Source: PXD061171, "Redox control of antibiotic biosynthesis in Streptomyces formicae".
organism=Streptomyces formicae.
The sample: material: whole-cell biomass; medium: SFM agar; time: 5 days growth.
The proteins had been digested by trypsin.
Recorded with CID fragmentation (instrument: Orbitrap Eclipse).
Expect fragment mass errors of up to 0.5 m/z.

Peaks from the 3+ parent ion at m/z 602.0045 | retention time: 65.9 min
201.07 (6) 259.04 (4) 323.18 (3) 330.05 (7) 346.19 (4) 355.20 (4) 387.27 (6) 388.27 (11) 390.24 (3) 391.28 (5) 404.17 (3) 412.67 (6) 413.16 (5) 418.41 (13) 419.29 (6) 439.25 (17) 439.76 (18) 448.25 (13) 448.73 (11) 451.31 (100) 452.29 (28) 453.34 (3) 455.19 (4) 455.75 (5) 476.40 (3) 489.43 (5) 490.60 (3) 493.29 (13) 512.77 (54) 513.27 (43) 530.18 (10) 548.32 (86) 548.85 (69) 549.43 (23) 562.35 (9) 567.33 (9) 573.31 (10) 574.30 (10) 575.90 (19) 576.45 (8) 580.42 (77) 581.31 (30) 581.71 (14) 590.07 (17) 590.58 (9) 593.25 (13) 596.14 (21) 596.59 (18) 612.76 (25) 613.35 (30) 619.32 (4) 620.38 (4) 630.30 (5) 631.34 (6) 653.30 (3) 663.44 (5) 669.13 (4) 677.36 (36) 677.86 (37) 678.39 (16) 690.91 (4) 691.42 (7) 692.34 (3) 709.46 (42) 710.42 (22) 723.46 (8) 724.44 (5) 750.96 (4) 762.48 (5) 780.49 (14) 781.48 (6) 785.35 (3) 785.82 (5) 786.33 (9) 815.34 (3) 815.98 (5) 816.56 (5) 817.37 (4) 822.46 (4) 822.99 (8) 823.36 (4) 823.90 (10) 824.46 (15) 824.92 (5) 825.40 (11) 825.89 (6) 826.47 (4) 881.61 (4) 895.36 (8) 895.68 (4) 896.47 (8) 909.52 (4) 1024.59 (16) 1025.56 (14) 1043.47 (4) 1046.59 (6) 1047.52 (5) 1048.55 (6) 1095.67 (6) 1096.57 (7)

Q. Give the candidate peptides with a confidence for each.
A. [TMTpro]-LAYATAEAEEK[TMTpro]
Estimated probability: 0.99

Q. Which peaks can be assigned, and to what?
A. y1+ at 451.31, y2+ at 580.42, y3+ at 709.46, y4+ at 780.49, y5+ at 909.52, b1+ at 418.41, b2+ at 489.43, b4+ at 723.46, b5+ at 824.46, b6+ at 895.68, b6++ at 448.25, b7+ at 1024.59, b7++ at 512.77, b8+ at 1095.67, b8++ at 548.32, b9++ at 612.76, b10++ at 677.36, y2-H2O+ at 562.35, y3-H2O+ at 691.42, y4-H2O+ at 762.48, b6-H2O++ at 439.25, precursor-H2O+++ at 596.14, y1+ iso1 at 452.29, y2+ iso1 at 581.31, y3-H2O+ iso1 at 692.34, y3+ iso1 at 710.42, y4+ iso1 at 781.48

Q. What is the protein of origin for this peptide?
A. DNA 3'-5' helicase (KY5_3639c, A0A291QB03), residues 375 to 385.

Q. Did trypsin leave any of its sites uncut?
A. It has none.

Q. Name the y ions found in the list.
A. y1, y2, y3, y4 and y5.

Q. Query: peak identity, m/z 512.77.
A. The annotation at m/z 512.77 is b7++, which stands for the first 7 residues (LAYATAE), charge 2+.